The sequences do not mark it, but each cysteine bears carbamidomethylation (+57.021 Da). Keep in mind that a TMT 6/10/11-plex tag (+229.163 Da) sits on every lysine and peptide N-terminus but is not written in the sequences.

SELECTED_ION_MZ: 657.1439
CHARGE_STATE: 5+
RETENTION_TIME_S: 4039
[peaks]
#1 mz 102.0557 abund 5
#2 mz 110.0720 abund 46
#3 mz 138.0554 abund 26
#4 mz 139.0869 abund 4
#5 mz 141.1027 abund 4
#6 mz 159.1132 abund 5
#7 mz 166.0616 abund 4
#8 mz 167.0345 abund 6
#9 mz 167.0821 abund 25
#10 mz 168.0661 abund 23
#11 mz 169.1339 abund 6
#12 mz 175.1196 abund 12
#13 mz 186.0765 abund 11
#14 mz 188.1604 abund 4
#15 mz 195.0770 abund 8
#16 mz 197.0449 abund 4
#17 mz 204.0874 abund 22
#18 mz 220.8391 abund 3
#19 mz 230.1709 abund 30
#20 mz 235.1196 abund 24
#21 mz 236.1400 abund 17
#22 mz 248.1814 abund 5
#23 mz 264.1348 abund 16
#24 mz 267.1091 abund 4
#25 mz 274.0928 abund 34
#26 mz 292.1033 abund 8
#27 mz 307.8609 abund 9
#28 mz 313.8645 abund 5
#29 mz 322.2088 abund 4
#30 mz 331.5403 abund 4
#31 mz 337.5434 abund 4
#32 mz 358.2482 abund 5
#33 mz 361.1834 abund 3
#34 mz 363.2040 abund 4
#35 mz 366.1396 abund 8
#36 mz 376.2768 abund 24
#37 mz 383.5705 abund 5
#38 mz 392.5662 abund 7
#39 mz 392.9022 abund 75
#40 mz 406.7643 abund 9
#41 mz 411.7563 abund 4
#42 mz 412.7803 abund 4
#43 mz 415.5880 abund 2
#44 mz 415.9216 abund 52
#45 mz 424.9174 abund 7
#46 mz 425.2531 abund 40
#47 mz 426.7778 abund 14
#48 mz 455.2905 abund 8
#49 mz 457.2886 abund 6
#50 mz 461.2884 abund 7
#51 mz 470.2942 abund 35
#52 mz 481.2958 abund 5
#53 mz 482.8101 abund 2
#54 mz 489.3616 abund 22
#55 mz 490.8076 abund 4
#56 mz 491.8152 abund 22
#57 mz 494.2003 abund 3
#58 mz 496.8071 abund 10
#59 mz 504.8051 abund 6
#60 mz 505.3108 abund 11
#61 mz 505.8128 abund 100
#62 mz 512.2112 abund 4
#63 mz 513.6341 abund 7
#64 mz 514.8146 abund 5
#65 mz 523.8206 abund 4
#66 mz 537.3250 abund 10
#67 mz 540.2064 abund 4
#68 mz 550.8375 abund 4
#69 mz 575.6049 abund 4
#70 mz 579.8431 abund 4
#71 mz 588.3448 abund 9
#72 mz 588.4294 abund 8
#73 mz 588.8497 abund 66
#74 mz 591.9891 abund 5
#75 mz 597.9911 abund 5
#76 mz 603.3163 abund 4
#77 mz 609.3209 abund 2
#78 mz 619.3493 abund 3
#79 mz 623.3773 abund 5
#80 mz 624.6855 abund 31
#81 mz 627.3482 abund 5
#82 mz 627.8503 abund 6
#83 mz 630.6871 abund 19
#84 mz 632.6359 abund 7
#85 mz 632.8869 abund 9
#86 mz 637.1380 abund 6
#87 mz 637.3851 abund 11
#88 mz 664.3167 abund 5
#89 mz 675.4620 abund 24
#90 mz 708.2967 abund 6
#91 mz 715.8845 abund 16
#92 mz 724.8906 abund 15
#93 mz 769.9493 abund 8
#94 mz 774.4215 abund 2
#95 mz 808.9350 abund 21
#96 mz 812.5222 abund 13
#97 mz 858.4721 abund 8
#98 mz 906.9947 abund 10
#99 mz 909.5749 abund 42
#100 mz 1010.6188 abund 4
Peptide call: QKHSAPS(+79.97)PPVS(+79.97)VGSEEHPHSVLK
Confidence: moderate, 70%
Runners-up: QKHSAPS(+79.97)PPVSVGS(+79.97)EEHPHSVLK, very low, 30%
These differ only in where the modification sits.
Precursor neutral mass: 3280.683 Da
Marked peaks (top candidate):
376.2768: y1+
489.3616: y2+
588.4294: y3+
675.4620: y4+
812.5222: y5+
406.7643: y5++
909.5749: y6+
455.2905: y6++
523.8206: y7++
588.3448: y8++
392.5662: y8+++
724.8906: y11++
774.4215: y12++
358.2482: b2++
426.7778: b3++
470.2942: b4++
313.8645: b4+++
1010.6188: b5+
505.8128: b5++
337.5434: b5+++
514.8146: y7-H2O++
715.8845: y11-H2O++
808.9350: y13-H3PO4++
858.4721: y14-H3PO4++
906.9947: y15-H3PO4++
461.2884: b4-H2O++
496.8071: b5-H2O++
588.8497: b7-H3PO4++
235.1196: int. HP
267.1091: int. EH
102.0557: Imm-E
110.0720: Imm-H
230.1709: tag ion

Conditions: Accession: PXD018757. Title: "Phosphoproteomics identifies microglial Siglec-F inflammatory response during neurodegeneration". The sample is from Mus musculus. Sample details: method: TMT labelled, phosphopeptide enrichment, LC-MS/MS. Proteolysis: trypsin. Frag. method: HCD.